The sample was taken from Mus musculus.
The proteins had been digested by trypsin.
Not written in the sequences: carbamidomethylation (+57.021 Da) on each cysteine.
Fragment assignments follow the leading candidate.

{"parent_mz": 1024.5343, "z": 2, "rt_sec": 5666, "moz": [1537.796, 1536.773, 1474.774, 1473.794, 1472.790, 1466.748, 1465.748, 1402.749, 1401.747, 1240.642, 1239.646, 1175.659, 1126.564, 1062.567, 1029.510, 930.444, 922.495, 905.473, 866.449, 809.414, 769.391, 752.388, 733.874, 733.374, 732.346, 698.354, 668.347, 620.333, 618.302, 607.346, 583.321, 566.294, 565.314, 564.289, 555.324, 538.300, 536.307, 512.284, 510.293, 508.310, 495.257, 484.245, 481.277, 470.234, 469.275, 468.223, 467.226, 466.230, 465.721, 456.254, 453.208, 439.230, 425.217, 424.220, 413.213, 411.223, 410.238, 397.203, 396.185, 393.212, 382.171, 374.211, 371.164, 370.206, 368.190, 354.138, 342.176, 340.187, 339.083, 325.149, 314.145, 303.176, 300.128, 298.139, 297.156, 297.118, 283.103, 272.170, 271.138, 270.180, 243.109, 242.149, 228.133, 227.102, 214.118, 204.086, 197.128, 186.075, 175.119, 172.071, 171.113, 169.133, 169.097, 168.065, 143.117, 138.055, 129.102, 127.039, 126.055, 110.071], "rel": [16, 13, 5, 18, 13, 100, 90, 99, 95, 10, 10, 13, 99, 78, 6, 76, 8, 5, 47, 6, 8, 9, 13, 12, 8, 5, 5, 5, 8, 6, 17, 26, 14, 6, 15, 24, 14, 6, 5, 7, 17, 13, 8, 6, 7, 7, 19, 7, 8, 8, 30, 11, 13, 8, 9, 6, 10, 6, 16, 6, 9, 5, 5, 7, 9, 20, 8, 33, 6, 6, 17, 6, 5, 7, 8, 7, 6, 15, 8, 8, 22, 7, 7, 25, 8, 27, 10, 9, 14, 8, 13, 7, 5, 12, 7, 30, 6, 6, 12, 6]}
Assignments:
175.119  y1
303.176  y3
374.211  y4
618.302  y6
732.346  y8
930.444  y10
1029.510  y11
1126.564  y12
1239.646  y13
620.333  y13^2+
1465.748  y15
733.374  y15^2+
1536.773  y16
171.113  b2
270.180  b3
512.284  b6
583.321  b7
809.414  b9
922.495  b10
668.347  y8-CH4SO
769.391  y9-CH4SO
866.449  y10-CH4SO
1062.567  y12-CH4SO
1401.747  y15-CH4SO
1472.790  y16-CH4SO
424.220  b5-NH3
495.257  b6-NH3
565.314  b7-H2O
566.294  b7-NH3
905.473  b10-NH3
143.117  a2
555.324  a7
243.109  int NGA
271.138  int VNG
297.156  int GAAP
298.139  int APE
314.145  int NGAA
340.187  int PEL
342.176  int VNGA
411.223  int APEL
536.307  int PELPV
733.874  y15^2+ 13C
1240.642  y13 13C
1402.749  y15-CH4SO 13C
1466.748  y15 13C
1473.794  y16-CH4SO 13C
Call: GIVNGAAPELPVPTGGPM[Oxidation]AGAR
Chance of being right: 99%
Modifications: oxidation on M18
Theoretical neutral mass: 2047.0521 Da
Matched intensity: 67%
Bonds covered: 13 of 21
Species: Mus musculus
Measured neutral mass: 2047.054 Da
Residues the ladder does not order: G1-I2, N4-A6, P8-E9, P13-T14, P17-M18, G20-A21